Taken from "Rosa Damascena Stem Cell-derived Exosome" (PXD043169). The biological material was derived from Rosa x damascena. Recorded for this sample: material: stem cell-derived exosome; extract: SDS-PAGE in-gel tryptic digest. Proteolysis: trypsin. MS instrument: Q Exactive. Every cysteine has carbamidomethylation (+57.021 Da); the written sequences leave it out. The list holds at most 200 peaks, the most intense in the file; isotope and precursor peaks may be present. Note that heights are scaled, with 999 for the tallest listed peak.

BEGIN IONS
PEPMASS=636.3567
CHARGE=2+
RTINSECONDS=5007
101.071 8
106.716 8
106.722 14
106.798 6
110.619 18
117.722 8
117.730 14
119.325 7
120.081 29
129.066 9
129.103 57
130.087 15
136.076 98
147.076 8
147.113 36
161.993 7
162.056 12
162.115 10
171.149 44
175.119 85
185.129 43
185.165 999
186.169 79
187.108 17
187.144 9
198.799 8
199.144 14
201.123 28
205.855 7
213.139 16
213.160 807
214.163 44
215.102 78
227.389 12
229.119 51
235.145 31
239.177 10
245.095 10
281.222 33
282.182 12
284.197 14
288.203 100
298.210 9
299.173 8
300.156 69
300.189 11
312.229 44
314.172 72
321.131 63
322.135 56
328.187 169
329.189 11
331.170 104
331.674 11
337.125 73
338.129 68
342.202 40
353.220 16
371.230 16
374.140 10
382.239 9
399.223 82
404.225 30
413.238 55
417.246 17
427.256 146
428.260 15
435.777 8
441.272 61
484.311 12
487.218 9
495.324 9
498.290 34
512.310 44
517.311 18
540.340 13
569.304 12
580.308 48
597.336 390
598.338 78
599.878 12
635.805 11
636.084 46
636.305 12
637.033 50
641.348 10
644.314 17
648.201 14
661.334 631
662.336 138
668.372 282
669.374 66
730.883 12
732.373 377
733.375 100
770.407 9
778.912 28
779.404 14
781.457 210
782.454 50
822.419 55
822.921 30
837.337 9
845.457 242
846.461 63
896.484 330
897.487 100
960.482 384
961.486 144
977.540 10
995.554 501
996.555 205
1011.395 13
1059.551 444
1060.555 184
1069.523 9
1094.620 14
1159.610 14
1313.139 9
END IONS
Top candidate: LVVDLAPM[+15.9949]EIR
Reliability: firm, 99%
Other candidates: none in contention
Modified residues: oxidation on M8
Precursor error: +2.6 ppm
Share of listed intensity explained: 84%
Bonds covered: 8 of 10
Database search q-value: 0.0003
From protein: Alpha-mannosidase (RchiOBHm_Chr7g0188771, A0A2P6P4J9)
Order not fixed by the main ion series: L1-V2, P7-M8
Fragment matches: 171.149 VV-CO internal, 175.119 y1, 185.129 LA internal, 185.165 a2, 186.169 a2 isotope, 187.108 VD-CO internal, 199.144 VV internal, 201.123 DL-CO internal, 213.160 b2, 214.163 b2 isotope, 215.102 VD internal, 229.119 DL internal, 245.095 PM[+15.9949] internal, 282.182 LAP internal, 288.203 y2, 299.173 y5-CH4SO++, 300.156 DLA internal, 312.229 b3, 314.172 VVD internal, 328.187 VDL internal, 329.189 VDL internal isotope, 331.170 y5++, 331.674 y5++ isotope, 374.140 PM[+15.9949]E internal, 399.223 VDLA internal, 417.246 y3, 427.256 b4, 428.260 b4 isotope, 540.340 b5, 597.336 y5-CH4SO, 598.338 y5-CH4SO isotope, 644.314 y5-NH3, 661.334 y5, 662.336 y5 isotope, 668.372 y6-CH4SO, 669.374 y6-CH4SO isotope, 732.373 y6, 733.375 y6 isotope, 781.457 y7-CH4SO, 782.454 y7-CH4SO isotope, 845.457 y7, 846.461 y7 isotope, 896.484 y8-CH4SO, 897.487 y8-CH4SO isotope, 960.482 y8, 961.486 y8 isotope, 995.554 y9-CH4SO, 996.555 y9-CH4SO isotope, 1059.551 y9, 1060.555 y9 isotope, 1094.620 y10-CH4SO